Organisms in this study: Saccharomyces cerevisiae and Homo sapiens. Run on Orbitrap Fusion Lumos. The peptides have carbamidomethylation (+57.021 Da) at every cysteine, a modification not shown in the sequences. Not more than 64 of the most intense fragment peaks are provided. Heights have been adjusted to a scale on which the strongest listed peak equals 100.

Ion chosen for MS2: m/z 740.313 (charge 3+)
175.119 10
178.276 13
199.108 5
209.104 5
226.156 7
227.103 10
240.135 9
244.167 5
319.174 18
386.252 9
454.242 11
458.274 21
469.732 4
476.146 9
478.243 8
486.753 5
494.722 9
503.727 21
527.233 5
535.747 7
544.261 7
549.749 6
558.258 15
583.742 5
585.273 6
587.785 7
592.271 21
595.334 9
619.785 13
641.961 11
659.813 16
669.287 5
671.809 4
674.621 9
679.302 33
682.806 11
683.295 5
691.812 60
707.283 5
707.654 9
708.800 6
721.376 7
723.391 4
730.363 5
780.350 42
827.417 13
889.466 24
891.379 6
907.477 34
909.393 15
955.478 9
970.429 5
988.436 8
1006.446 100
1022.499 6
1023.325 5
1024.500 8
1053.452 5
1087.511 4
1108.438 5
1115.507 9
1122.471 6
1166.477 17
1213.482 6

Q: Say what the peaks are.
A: 175.12 (y1 +R) | 319.17 (y3 +SG) | 592.27 (y6 +GTD) | 679.30 (y7 +S) | 780.35 (y8 +T) | 909.39 (y9 +E) | 1006.45 (y10 +P) | 503.73 (y10^2) | 1166.48 (y11 +C) | 583.74 (y11^2) | 386.25 (b3 +RTK) | 1053.45 (b8) | 527.23 (b8^2) | 1213.48 (b9 +C) | 891.38 (y9-H2O) | 988.44 (y10-H2O) | 494.72 (y10-H2O^2) | 827.42 (b7-H3PO4) | 955.48 (b8-H3PO4) | 478.24 (b8-H3PO4^2) | 1115.51 (b9-H3PO4) | 558.26 (b9-H3PO4^2) | 707.65 (precursor-H3PO4^3) | 199.11 (int. PE-CO) | 227.10 (int. PE)

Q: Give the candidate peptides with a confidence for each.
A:
  RTKS[Phospho]WGEQCPETSGTDSGR | highly likely
  RT[Phospho]KSWGEQCPETSGTDSGR | less likely
Localization is not certain.

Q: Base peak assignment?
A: The identity of the m/z 1006.446 peak is y10: the last 10 residues (PETSGTDSGR), charge 1+.